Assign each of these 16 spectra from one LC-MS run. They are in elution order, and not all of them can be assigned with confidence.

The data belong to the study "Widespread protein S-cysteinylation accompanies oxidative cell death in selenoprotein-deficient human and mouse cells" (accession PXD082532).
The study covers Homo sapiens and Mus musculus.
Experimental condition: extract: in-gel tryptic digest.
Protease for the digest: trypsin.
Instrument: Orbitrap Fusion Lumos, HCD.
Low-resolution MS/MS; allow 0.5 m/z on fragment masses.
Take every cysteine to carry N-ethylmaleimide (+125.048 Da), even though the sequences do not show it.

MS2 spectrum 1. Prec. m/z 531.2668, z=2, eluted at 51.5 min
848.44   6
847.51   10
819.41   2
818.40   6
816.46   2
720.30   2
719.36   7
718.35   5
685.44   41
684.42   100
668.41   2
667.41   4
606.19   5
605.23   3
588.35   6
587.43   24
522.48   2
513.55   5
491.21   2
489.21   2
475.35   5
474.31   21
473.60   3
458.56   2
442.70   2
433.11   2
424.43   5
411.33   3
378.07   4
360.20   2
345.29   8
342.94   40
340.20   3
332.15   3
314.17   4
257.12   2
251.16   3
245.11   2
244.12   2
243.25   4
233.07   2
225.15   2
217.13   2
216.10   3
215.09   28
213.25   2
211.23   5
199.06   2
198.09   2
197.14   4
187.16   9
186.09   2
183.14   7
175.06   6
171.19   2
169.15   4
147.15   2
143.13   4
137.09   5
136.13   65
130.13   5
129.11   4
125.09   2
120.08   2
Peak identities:
mz,ion
345.29,y(3)
474.31,y(4)
587.43,y(5)
684.42,y(6)
342.94,y(6)++
847.51,y(7)
215.09,b(2)
378.07,b(3)
588.35,b(5)
667.41,y(6)-NH3
197.14,b(2)-H2O
360.20,b(3)-H2O
187.16,a(2)
136.13,immonium Y
668.41,y(6)-NH3 isotope
685.44,y(6) isotope
848.44,y(7) isotope
Peptide call: [Acetyl]-GDYPLEAVR
Estimated probability: 0.80

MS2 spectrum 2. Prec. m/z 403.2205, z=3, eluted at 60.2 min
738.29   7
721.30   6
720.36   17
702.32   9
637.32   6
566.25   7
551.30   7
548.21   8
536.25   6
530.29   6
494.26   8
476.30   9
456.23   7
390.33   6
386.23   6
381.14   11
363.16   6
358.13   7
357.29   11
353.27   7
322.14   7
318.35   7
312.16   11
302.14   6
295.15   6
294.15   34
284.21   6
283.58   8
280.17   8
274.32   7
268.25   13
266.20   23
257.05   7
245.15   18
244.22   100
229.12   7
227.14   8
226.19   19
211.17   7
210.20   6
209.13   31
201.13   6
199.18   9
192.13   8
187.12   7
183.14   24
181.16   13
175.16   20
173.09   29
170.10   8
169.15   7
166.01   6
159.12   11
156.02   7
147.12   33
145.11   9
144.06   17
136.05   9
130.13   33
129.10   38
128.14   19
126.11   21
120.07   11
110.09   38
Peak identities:
mz,ion
147.12,y(1)
244.22,y(2)
357.29,y(3)
390.33,y(7)++
566.25,b(4)
283.58,b(4)++
637.32,b(5)
738.29,b(6)
129.10,y(1)-H2O
226.19,y(2)-H2O
720.36,b(6)-H2O
144.06,a(1)
110.09,immonium H
159.12,immonium W
721.30,b(6)-H2O isotope
Peptide call: [Acetyl]-EWAHATIIPK
Estimated probability: 0.90
Molecular formula: C57H86N14O15; Backbone bonds with an ion: 7 of 9

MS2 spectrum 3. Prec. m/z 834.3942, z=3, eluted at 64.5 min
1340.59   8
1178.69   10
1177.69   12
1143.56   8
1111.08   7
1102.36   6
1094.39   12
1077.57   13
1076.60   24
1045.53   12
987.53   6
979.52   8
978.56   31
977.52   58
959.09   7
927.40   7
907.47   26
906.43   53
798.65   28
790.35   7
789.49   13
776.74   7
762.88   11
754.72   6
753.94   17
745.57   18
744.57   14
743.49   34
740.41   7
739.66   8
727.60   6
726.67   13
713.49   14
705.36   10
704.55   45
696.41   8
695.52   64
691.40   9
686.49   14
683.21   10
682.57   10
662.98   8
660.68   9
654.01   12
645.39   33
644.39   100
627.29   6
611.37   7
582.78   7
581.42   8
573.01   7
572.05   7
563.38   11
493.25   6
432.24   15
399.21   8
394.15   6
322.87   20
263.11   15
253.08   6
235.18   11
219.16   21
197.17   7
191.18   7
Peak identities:
mz,ion
432.24,y(4)
644.39,y(6)
322.87,y(6)++
743.49,y(7)
906.43,y(8)
977.52,y(9)
1076.60,y(10)
1177.69,y(11)
1340.59,y(12)
660.68,y(18)+++
1111.08,y(20)++
394.15,b(3)
581.42,b(10)++
662.98,b(11)++
713.49,b(12)++
762.88,b(13)++
627.29,y(6)-NH3
1045.53,y(19)-H2O++
263.11,b(2)-H2O
1143.56,b(10)-H2O
654.01,b(11)-H2O++
704.55,b(12)-H2O++
753.94,b(13)-H2O++
789.49,b(14)-H2O++
253.08,a(2)
798.65,b(14)++ or y(15)-H2O++
645.39,y(6) isotope
744.57,y(7) isotope
907.47,y(8) isotope
978.56,y(9) isotope
1077.57,y(10) isotope
1178.69,y(11) isotope
Peptide call: [Acetyl]-THIQDNHDGTYTVAYVPDVTGR
Estimated probability: 0.35

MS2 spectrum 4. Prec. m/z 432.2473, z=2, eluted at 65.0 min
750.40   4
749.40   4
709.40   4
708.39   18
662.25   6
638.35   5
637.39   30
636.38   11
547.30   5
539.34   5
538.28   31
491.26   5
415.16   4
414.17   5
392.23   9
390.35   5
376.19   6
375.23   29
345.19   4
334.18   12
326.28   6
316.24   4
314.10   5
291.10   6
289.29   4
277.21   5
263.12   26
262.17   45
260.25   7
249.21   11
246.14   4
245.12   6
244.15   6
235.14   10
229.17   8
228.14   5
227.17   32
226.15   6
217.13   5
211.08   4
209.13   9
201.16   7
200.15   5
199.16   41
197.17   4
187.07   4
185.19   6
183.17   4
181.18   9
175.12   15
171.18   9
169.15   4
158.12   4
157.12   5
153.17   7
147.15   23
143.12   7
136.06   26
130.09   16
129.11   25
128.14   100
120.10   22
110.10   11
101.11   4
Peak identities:
mz,ion
147.15,y(1)
262.17,y(2)
375.23,y(3)
538.28,y(4)
637.39,y(5)
708.39,y(6)
227.17,b(2)
326.28,b(3)
244.15,y(2)-H2O
245.12,y(2)-NH3
209.13,b(2)-H2O
128.14,a(1)
199.16,a(2)
136.06,immonium Y
376.19,y(3) isotope
539.34,y(4) isotope
638.35,y(5) isotope
709.40,y(6) isotope
Peptide call: [Acetyl]-LAVYIDK
Estimated probability: 0.85
Molecular formula: C41H66N8O12; Backbone bonds with an ion: 6 of 6

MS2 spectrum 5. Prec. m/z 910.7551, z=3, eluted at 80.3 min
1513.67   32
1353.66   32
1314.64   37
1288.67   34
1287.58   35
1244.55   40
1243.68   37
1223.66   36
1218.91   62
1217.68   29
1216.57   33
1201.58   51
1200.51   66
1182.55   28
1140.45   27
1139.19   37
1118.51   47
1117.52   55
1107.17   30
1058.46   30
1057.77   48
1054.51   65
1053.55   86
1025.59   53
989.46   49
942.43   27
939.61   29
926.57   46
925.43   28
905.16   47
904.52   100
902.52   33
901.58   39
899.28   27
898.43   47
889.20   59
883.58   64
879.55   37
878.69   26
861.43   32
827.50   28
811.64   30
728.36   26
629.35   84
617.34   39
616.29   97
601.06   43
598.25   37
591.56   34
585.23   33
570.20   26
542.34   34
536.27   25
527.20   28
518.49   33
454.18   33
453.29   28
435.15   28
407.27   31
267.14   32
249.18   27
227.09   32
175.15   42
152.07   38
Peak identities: none made
Peptide call: unknown

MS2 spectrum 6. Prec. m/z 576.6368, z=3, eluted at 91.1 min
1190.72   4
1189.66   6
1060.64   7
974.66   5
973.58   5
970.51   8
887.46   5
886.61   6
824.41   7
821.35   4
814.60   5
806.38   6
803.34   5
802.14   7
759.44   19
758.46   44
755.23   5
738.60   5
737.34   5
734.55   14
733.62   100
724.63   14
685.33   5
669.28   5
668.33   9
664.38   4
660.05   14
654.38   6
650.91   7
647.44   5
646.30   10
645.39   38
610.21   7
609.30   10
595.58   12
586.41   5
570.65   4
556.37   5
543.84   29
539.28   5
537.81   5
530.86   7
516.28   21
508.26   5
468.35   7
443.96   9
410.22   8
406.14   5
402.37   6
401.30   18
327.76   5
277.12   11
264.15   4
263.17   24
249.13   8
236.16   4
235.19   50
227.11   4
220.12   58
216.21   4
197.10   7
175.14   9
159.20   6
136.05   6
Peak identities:
mz,ion
175.14,y(1)
401.30,y(3)
516.28,y(4)
645.39,y(5)
758.46,y(6)
886.61,y(7)
443.96,y(7)++
973.58,y(8)
1060.64,y(9)
530.86,y(9)++
1189.66,y(10)
595.58,y(10)++
660.05,y(11)++
733.62,y(12)++
802.14,y(13)++
263.17,b(2)
410.22,b(3)
539.28,b(4)
668.33,b(5)
755.23,b(6)
970.51,b(8)
664.38,b(11)++
724.63,y(12)-H2O++
737.34,b(6)-H2O
824.41,b(7)-H2O
235.19,a(2)
402.37,y(3) isotope
646.30,y(5) isotope
669.28,b(5) isotope
759.44,y(6) isotope
1190.72,y(10) isotope
Peptide call: [Delta:H(2)C(2)]-VHFEESSKLEDLLR
Estimated probability: 0.80

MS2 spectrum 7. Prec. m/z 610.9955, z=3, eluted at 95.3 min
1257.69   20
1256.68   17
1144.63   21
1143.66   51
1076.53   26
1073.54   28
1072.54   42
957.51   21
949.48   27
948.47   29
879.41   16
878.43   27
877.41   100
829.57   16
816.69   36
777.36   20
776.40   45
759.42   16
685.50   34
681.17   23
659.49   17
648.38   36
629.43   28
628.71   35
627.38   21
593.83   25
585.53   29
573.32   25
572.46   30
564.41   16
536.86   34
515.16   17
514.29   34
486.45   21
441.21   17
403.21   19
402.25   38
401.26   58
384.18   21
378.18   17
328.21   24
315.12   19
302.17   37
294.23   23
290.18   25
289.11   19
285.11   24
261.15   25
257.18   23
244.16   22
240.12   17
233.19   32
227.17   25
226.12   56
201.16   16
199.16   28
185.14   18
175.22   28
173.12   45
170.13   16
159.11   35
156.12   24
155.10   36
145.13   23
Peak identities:
mz,ion
294.23,y(2)
957.51,y(8)
1072.54,y(9)
536.86,y(9)++
1143.66,y(10)
572.46,y(10)++
1256.68,y(11)
628.71,y(11)++
685.50,y(12)++
173.12,b(2)
244.16,b(3)
315.12,b(4)
759.42,b(8)
155.10,b(2)-H2O
226.12,b(3)-H2O
145.13,a(2)
1073.54,y(9) isotope
1144.63,y(10) isotope
Peptide call: ATAAFILAN[Deamidated]EHNVALFK
Estimated probability: 0.50
Also possible: ATAAFILANEHN[Deamidated]VALFK - 0.40
Same sequence; the site is what is uncertain.

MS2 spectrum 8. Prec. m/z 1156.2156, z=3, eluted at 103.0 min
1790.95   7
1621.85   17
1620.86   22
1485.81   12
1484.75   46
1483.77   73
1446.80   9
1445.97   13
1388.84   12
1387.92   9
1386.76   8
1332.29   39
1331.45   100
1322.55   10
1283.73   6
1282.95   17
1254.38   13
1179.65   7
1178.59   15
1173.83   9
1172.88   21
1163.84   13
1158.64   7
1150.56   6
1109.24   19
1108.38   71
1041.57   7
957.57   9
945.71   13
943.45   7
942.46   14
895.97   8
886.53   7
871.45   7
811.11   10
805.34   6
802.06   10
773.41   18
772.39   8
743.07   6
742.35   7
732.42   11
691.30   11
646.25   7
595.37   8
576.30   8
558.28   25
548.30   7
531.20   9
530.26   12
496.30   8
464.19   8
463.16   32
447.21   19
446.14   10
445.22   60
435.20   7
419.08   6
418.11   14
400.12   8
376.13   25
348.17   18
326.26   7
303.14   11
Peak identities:
mz,ion
445.22,y(4)
773.41,y(8)
886.53,y(9)
957.57,y(10)
1386.76,y(15)
1483.77,y(16)
742.35,y(16)++
1620.86,y(17)
811.11,y(17)++
1790.95,y(19)
895.97,y(19)++
945.71,y(20)++
1108.38,y(23)++
1172.88,y(24)++
1254.38,y(25)++
1282.95,y(26)++
1331.45,y(27)++
1445.97,y(29)++
376.13,b(2)
463.16,b(3)
576.30,b(4)
691.30,b(5)
805.34,b(6)
802.06,y(17)-H2O++
1163.84,y(24)-H2O++
558.28,b(4)-H2O
942.46,b(8)-NH3
348.17,a(2)
435.20,a(3)
548.30,a(4)
446.14,y(4) isotope
464.19,b(3) isotope
943.45,b(8)-NH3 isotope
1484.75,y(16) isotope
1621.85,y(17) isotope
Peptide call: CFSIDNPGYEPEVVAVHPGGDTVAIGGVDGNVR as its M+1 isotope
Estimated probability: 0.90
Also possible: CFSIDN[Deamidated]PGYEPEVVAVHPGGDTVAIGGVDGNVR - 0.05
Deamidation and a 13C precursor both add about 1 Da.
Molecular formula: C151H229N41O51S; Backbone bonds with an ion: 18 of 32

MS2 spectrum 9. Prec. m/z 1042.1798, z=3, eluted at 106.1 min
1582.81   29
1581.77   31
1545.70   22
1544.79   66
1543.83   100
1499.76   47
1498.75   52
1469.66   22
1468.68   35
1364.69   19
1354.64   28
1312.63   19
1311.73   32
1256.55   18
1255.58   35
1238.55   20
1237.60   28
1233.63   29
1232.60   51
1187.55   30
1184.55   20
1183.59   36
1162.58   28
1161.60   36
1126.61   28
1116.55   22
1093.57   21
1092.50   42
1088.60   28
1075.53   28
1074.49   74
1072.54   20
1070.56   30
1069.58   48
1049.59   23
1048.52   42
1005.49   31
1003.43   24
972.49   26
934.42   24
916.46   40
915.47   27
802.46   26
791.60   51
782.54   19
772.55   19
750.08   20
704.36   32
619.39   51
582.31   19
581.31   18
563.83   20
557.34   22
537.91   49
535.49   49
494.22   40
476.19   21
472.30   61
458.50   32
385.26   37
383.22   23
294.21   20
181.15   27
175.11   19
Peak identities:
mz,ion
557.34,y(6)
704.36,y(7)
915.47,y(10)
458.50,y(10)++
972.49,y(11)
1069.58,y(12)
535.49,y(12)++
1126.61,y(13)
563.83,y(13)++
1183.59,y(14)
1311.73,y(16)
1092.50,y(24)++
1237.60,y(15)-NH3
581.31,b(5)-H2O
582.31,b(5)-NH3
1070.56,y(12) isotope
1184.55,y(14) isotope
1238.55,y(15)-NH3 isotope
Peptide call: ELEQVCNPIISGLYQGAGGPGPGGFGAQGPK as its M+1 isotope
Estimated probability: 0.90
Molecular formula: C138H211N37O44S; Backbone bonds with an ion: 9 of 30

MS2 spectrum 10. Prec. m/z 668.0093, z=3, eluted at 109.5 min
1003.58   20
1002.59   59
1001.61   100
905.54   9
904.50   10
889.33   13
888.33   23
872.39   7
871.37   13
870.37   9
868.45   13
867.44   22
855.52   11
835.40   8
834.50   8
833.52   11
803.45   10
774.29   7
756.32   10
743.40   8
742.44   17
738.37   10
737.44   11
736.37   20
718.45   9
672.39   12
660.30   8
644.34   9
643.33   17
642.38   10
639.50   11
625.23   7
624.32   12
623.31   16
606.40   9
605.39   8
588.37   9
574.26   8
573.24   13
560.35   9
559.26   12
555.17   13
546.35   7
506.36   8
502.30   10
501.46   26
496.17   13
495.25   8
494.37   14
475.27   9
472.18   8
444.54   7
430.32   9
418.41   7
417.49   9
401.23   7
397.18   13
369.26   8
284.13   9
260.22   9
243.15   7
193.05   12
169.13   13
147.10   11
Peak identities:
mz,ion
147.10,y(1)
260.22,y(2)
506.36,y(4)
605.39,y(5)
718.45,y(6)
833.52,y(7)
417.49,y(7)++
904.50,y(8)
1001.61,y(9)
672.39,y(12)++
472.18,b(4)
573.24,b(5)
660.30,b(6)
774.29,b(7)
888.33,b(8)
243.15,y(2)-NH3
588.37,y(5)-NH3
555.17,b(5)-H2O
756.32,b(7)-H2O
870.37,b(8)-H2O
501.46,y(9)++ or b(9)++
889.33,b(8) isotope
1002.59,y(9) isotope
Peptide call: [Acetyl]-EGDQTSNNIPADIVFVLK
Estimated probability: 0.35

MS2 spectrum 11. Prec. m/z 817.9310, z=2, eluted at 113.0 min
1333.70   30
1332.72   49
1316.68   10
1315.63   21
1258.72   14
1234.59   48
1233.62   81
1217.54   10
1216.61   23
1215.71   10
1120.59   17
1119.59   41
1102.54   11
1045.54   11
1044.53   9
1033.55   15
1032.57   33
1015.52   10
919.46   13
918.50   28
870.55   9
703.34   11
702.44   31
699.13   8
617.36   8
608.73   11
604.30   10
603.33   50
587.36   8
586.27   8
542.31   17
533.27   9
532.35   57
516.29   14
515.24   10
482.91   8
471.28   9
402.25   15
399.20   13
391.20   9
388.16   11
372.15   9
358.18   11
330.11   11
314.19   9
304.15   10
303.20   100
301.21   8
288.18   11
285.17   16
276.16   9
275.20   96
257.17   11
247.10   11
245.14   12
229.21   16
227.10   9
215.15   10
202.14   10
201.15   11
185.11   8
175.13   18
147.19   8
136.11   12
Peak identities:
mz,ion
175.13,y(1)
288.18,y(2)
532.35,y(4)
702.44,y(6)
918.50,y(8)
1032.57,y(9)
1119.59,y(10)
1233.62,y(11)
617.36,y(11)++
1332.72,y(12)
303.20,b(2)
402.25,b(3)
516.29,b(4)
1102.54,y(10)-NH3
1216.61,y(11)-NH3
1315.63,y(12)-NH3
285.17,b(2)-H2O
586.27,b(5)-NH3
275.20,a(2)
603.33,y(5) or b(5)
1015.52,b(9)-NH3 or y(9)-NH3
533.27,y(4) isotope
703.34,y(6) isotope
919.46,y(8) isotope
1033.55,y(9) isotope
1120.59,y(10) isotope
1217.54,y(11)-NH3 isotope
1234.59,y(11) isotope
1316.68,y(12)-NH3 isotope
1333.70,y(12) isotope
Peptide call: [Acetyl]-IFVNSNTDVAPFLR
Estimated probability: 0.80

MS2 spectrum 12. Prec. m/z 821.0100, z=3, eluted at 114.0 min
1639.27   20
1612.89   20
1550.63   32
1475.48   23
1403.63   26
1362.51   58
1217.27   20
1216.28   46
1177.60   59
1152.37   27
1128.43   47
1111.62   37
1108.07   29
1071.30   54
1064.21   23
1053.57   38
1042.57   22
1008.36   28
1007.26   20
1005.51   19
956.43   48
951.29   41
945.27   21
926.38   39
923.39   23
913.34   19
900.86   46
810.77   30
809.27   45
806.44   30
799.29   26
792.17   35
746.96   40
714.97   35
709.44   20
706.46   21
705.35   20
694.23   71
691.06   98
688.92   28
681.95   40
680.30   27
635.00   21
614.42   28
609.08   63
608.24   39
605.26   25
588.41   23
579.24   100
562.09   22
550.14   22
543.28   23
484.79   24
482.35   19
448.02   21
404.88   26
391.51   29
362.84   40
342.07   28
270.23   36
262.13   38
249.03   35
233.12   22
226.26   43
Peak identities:
mz,ion
262.13,y(2)
579.24,y(5)
694.23,y(6)
809.27,y(7)
1071.30,y(9)
1128.43,y(10)
608.24,y(11)++
1362.51,y(12)
681.95,y(12)++
1475.48,y(13)
1007.26,y(17)++
448.02,b(4)
810.77,y(14)-H2O++
614.42,b(10)-H2O++
680.30,a(6)
Peptide call: NEGFFLNYLFSGM[Oxidation]DDDGMESR as its M+1 isotope
Estimated probability: 0.95
Molecular formula: C106H150N26O38S2; Backbone bonds with an ion: 10 of 20

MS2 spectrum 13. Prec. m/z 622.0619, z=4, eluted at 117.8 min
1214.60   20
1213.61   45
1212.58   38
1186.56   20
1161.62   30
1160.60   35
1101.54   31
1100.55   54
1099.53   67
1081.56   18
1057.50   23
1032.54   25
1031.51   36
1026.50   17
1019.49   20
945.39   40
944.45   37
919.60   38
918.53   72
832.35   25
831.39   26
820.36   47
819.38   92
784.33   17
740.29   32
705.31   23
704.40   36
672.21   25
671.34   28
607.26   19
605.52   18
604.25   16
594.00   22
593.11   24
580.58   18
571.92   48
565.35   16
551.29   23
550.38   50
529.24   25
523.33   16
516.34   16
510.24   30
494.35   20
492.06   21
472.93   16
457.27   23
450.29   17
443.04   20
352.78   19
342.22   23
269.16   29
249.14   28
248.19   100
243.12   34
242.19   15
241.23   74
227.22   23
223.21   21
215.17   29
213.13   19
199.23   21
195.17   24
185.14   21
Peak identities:
mz,ion
248.19,y(2)
510.24,y(4)
704.40,y(6)
352.78,y(6)++
819.38,y(7)
918.53,y(8)
1031.51,y(9)
516.34,y(9)++
1160.60,y(10)
269.16,b(2)
1099.53,b(10)
550.38,b(10)++
1212.58,b(11)
607.26,b(11)++
784.33,b(14)++
1026.50,y(19)-H2O++
1081.56,b(10)-H2O
241.23,a(2)
820.36,y(7) isotope
919.60,y(8) isotope
1032.54,y(9) isotope
1100.55,b(10) isotope
1161.62,y(10) isotope
Peptide call: [Acetyl]-LLFGHSTEGDILELVDGHFDTK
Estimated probability: 0.60

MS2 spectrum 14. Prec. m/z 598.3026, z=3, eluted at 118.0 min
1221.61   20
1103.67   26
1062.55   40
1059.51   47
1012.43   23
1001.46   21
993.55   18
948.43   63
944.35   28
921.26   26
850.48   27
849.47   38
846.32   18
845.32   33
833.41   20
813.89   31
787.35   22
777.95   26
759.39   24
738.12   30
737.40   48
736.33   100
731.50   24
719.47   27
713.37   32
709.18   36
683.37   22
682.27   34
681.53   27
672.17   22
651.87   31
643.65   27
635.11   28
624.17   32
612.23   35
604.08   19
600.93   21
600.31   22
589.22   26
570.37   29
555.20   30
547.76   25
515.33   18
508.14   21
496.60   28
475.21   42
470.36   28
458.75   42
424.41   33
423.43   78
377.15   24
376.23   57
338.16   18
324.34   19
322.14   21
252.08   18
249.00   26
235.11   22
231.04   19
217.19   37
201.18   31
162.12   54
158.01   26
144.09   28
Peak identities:
mz,ion
475.21,y(4)
589.22,y(5)
736.33,y(6)
849.47,y(7)
948.43,y(8)
1062.55,y(9)
600.31,y(10)++
845.32,b(6)
423.43,b(6)++
944.35,b(7)
162.12,a(1)
376.23,y(3) or b(2)
709.18,b(11)++ or y(12)++
737.40,y(6) isotope
846.32,b(6) isotope
Peptide call: [Acetyl]-FWFAHNVLFNVSNR
Estimated probability: 0.70

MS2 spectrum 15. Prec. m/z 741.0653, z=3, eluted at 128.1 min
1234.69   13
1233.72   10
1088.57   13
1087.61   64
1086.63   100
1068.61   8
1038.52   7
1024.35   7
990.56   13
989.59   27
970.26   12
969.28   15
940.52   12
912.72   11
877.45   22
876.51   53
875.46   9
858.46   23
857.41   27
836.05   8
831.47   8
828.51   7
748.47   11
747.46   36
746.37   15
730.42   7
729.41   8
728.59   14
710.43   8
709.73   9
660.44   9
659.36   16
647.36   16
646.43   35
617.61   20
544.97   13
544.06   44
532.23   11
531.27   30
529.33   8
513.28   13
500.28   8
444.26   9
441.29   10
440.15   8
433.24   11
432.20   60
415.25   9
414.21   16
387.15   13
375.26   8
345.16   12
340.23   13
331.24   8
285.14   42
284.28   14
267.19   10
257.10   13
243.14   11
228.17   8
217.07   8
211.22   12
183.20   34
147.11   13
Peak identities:
mz,ion
147.11,y(1)
331.24,y(3)
646.43,y(6)
747.46,y(7)
876.51,y(8)
989.59,y(9)
1086.63,y(10)
544.06,y(10)++
1233.72,y(11)
617.61,y(11)++
969.28,y(17)++
285.14,b(2)
432.20,b(3)
531.27,b(4)
659.36,b(5)
746.37,b(6)
875.46,b(7)
1038.52,b(18)++
243.14,y(2)-NH3
1068.61,y(10)-H2O
267.19,b(2)-H2O
414.21,b(3)-H2O
513.28,b(4)-H2O
857.41,b(7)-H2O
257.10,a(2)
433.24,b(3) isotope
532.23,b(4) isotope
647.36,y(6) isotope
660.44,b(5) isotope
748.47,y(7) isotope
877.45,y(8) isotope
990.56,y(9) isotope
1087.61,y(10) isotope
Peptide call: [Acetyl]-ELFVQSEIFPLETPAFAIK
Estimated probability: 0.75

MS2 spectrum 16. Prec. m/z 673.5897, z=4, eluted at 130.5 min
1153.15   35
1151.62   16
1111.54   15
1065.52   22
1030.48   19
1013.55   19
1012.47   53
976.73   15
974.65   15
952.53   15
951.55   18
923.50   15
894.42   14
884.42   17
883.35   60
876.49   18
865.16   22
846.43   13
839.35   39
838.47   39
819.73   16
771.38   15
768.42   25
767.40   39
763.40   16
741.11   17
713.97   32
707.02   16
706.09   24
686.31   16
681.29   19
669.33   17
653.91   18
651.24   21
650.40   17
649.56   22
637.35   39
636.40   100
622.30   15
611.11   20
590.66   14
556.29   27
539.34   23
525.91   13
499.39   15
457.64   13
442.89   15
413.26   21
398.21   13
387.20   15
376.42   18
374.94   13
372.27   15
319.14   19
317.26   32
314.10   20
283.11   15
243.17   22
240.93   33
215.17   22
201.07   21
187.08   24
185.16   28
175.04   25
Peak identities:
mz,ion
175.04,y(1)
319.14,y(3)
636.40,y(6)
767.40,y(7)
838.47,y(8)
951.55,y(9)
1151.62,y(11)
539.34,b(6)
883.35,b(9)
1012.47,b(10)
1111.54,b(11)
649.56,b(13)++
713.97,b(14)++
398.21,a(5)
637.35,y(6) isotope
768.42,y(7) isotope
884.42,b(9) isotope
1013.55,b(10) isotope
Peptide call: APGTVLSQEEVEGELAELAMGFLGSR as its M+1 isotope
Estimated probability: 0.90
Molecular formula: C116H188N30O41S; Backbone bonds with an ion: 13 of 25